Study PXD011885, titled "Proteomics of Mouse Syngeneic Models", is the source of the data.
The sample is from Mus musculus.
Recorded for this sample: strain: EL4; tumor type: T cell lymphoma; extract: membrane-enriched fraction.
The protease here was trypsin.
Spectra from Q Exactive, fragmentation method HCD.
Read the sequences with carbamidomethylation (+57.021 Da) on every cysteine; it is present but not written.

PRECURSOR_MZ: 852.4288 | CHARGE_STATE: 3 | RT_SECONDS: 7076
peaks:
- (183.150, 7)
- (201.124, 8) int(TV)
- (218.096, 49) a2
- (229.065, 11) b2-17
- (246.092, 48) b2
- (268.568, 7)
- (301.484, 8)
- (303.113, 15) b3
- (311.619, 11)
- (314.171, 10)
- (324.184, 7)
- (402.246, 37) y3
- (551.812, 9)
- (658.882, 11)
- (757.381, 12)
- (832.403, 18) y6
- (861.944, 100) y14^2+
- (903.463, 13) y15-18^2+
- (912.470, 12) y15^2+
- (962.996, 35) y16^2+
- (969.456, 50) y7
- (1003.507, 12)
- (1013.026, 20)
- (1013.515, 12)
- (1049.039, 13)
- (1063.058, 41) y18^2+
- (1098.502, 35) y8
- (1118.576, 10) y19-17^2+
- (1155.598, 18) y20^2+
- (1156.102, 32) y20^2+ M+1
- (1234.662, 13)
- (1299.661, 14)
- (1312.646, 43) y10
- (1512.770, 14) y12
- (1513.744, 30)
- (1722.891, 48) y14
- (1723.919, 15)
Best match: NMGQTVTTPLSLTLEHWEDVQR - 99%
Modified residues: none | Molecular formula: C110H175N31O37S | Calculated mass: 2554.2486 Da | Error: +6.3 ppm | Intensity explained: 75% | Cleavages seen: 12 of 21 | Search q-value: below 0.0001 | Order not fixed by the main ion series: N1-M2, T5-V6, P9-L10, S11-L12, T13-L14, W17-D19, V20-R22